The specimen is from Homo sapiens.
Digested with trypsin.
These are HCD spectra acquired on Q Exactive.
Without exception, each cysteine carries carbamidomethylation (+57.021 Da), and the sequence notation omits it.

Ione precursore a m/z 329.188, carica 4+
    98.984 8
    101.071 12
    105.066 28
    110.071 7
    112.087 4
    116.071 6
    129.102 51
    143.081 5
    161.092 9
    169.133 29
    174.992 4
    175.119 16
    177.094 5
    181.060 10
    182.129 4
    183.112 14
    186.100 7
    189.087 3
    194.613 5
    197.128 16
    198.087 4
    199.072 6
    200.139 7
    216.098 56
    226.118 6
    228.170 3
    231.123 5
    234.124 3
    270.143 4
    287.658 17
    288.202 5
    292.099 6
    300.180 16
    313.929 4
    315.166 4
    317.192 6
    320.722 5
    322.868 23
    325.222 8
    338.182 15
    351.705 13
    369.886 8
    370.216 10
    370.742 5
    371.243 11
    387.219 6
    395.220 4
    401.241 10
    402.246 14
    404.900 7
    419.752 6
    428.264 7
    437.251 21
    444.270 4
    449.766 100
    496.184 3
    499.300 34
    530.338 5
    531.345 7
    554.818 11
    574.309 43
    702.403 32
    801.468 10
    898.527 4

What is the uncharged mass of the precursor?
Subtract 1.00728 from the m/z and multiply the result by 4: 1312.723 Da.

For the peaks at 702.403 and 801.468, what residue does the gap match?
gap=99.065; residue=valine (V); residue mass=99.068

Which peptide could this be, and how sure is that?
TSQVPVKHVYR (confidence 99%)

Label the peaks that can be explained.
Imm-Q = 101.07 | Imm-H = 110.07 | Imm-R-NH3 = 112.09 | a(2) = 161.09 | int. VP-CO = 169.13 | y(1) = 175.12 | b(2) = 189.09 | int. VP = 197.13 | int. SQ-H2O = 198.09 | int. SQ = 216.10 | int. VK = 228.17 | y(4)++ = 287.66 | y(7)+++ = 300.18 | int. SQV = 315.17 | int. PVK = 325.22 | y(2) = 338.18 | y(5)++ = 351.71 | y(6)++ = 401.24 | y(10)+++ = 404.90 | y(3) = 437.25 | y(7)++ = 449.77 | y(8)++ = 499.30 | y(9)-NH3++ = 554.82 | y(4) = 574.31 | y(5) = 702.40 | y(6) = 801.47 | y(7) = 898.53

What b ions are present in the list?
b2.

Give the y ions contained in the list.
y1, y2, y3, y4, y5, y6, y7, y8 and y10.

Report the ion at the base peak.
The signal at m/z 449.766 is annotated y(7)++: the last 7 residues (PVKHVYR), charge 2+.

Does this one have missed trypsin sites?
1 in total, after K7.